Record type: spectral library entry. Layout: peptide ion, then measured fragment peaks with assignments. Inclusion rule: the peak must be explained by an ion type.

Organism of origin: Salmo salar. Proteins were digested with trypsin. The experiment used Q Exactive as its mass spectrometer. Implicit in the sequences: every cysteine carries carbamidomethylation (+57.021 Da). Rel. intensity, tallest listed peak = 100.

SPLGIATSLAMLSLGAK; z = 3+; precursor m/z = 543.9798
201.124  21 <y2-NH3+>
218.150  16 <y2+>
258.141  9 <y3-NH3+>
268.165  13 <internal PLG>
275.170  60 <y3+>
329.183  14 <internal SLGA>
355.196  36 <b4+>
388.253  45 <y4+>
440.288  22 <a5+>
468.281  44 <b5+>
475.287  96 <y5+>
539.320  22 <b6+>
588.371  100 <y6+>
709.386  19 <b8-H2O+>
719.405  86 <y7+>
790.449  75 <y8+>
822.468  12 <b9-H2O+>
Probability: 0.99

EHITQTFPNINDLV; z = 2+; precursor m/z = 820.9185
201.123  38 <internal DL-CO>
212.103  90 <internal PN>
229.117  22 <internal DL>
230.078  30 <internal ND>
249.098  46 <b2-H2O+>
267.109  56 <b2+>
325.186  33 <internal PNI>
343.161  53 <internal IND>
359.171  8 <internal FPN>
362.181  24 <b3-H2O+>
380.193  67 <b3+>
439.230  19 <internal PNIN>
463.231  20 <b4-H2O+>
481.241  15 <b4+>
554.257  100 <internal PNIND>
609.300  23 <b5+>
692.336  51 <b6-H2O+>
710.345  39 <b6+>
784.418  15 <y7+>
839.404  64 <b7-H2O+>
857.414  78 <b7+>
1050.505  10 <b9-H2O+>
1068.513  28 <b9+>
1153.600  4 <a10+>
1163.589  3 <b10-H2O+>
1181.596  10 <b10+>
1295.643  4 <b11+>
1410.659  4 <b12+>
Probability: 0.99